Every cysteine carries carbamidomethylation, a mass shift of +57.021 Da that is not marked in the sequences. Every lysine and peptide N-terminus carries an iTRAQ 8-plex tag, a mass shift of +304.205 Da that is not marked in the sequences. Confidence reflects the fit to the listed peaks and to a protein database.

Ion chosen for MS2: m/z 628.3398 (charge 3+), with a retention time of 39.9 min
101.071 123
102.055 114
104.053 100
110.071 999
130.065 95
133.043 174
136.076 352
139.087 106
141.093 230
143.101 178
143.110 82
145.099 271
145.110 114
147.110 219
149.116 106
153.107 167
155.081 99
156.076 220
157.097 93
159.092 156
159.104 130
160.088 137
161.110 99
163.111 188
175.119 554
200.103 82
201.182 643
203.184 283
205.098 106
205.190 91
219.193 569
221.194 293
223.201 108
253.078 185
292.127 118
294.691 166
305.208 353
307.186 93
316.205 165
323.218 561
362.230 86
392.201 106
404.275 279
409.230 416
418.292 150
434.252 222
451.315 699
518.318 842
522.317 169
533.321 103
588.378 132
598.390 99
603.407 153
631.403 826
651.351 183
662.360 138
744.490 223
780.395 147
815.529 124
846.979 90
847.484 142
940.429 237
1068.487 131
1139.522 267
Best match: VNLIAQCEELPHR
Probability: 99%
PTMs: only the fixed ones
Elemental formula: C74[13C]7H135N24[15N]O24S
Monoisotopic mass: 1882.0038 Da
Error: -3.3 ppm
Intensity explained: 41%
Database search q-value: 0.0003
Measured neutral mass: 1881.998 Da
Interpreted peaks: y(1) = 175.119 | y(3) = 409.230 | y(4) = 522.317 | y(5) = 651.351 | y(6) = 780.395 | y(7) = 940.429 | y(8) = 1068.487 | y(9) = 1139.522 | b(1) = 404.275 | b(2) = 518.318 | b(3) = 631.403 | b(4) = 744.490 | b(5) = 815.529 | y(3)-NH3 = 392.201 | a(3) = 603.407 | imm Q = 101.071 | imm E = 102.055 | imm H = 110.071 | imm C(cam) = 133.043

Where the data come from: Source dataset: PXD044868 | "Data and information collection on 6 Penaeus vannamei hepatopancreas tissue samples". Origin (species): Penaeus vannamei. Experimental condition: material: hepatopancreas; treatment: white spot syndrome virus infection; time: 12 h post infection. The digesting enzyme was trypsin. Acquisition was done on Q Exactive HF.